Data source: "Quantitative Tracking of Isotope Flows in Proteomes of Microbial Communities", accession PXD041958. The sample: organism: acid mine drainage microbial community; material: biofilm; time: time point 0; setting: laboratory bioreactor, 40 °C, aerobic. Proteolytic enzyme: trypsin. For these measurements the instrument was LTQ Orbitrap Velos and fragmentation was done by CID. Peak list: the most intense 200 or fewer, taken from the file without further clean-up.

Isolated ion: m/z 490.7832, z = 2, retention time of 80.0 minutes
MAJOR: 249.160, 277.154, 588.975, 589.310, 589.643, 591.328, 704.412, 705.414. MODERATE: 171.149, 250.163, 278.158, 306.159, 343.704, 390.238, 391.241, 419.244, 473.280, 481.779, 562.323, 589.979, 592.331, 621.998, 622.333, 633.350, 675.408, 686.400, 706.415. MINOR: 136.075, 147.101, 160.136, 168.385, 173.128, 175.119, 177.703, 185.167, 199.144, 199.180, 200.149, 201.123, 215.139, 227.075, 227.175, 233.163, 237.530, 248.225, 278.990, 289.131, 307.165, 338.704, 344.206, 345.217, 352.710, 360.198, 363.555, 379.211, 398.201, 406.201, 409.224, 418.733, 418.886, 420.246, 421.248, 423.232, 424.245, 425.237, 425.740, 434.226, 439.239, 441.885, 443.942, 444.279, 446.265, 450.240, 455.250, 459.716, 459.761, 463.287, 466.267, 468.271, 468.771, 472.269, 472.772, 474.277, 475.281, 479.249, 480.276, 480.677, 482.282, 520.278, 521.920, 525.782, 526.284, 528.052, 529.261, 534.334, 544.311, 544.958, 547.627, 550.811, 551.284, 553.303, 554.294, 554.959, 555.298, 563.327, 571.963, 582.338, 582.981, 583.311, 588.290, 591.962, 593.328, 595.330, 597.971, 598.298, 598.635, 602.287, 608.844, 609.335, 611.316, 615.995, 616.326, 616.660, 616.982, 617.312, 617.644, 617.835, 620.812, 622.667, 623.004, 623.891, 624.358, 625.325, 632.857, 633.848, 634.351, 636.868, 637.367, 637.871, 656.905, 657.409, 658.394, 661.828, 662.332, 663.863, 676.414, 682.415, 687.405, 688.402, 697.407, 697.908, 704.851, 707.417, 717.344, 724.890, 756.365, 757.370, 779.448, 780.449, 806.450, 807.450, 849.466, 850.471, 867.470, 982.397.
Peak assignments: y(6)+ at 704.412, a(2)+ at 249.160, b(2)+ at 277.154, y(6)+ M+1 at 705.414, y(5)+ at 591.328, b(3)+ at 390.238, y(3)+ at 419.244, y(5)+ M+1 at 592.331, y(6)+ M+2 at 706.415, y(6)-H2O+ at 686.400, precursor-H2O++ at 481.779, b(2)+ M+1 at 278.158, y(2)+ at 306.159, b(5)+ at 562.323, a(2)+ M+1 at 250.163, b(3)+ M+1 at 391.241, y(6)-H2O++ at 343.704, b(4)-H2O+ at 473.280, b(6)+ at 675.408, y(1)+ at 175.119, y(6)-H2O+ M+1 at 687.405, b(7)+ at 806.450, y(3)+ M+1 at 420.246, b(5)-H2O+ at 544.311, y(7)+ at 867.470, y(6)-H2O++ M+1 at 344.206, y(6)++ at 352.710, b(5)+ M+1 at 563.327, y(7)-H2O++ at 425.237, b(6)+ M+1 at 676.414, y(6)+ M+3 at 707.417, y(7)-H2O+ at 849.466, y(7)-H2O++ M+1 at 425.740, y(2)-NH3+ at 289.131, b(7)+ M+1 at 807.450, y(6)-H2O+ M+2 at 688.402, Imm-Y at 136.075, y(7)-H2O+ M+1 at 850.471, internal-LT at 215.139, y(4)-H2O+ at 472.269, y(2)+ M+1 at 307.165, y(3)+ M+2 at 421.248, precursor-H2O++ M+1 at 482.282
Sequence: LYLTALMR
Estimated confidence: 0.99
Could also be: nothing close
Theoretical neutral mass: 979.5525 Da | Matched intensity: 56% | Backbone bonds with an ion: 6 of 7 | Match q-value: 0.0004 | Observed mass: 979.552 Da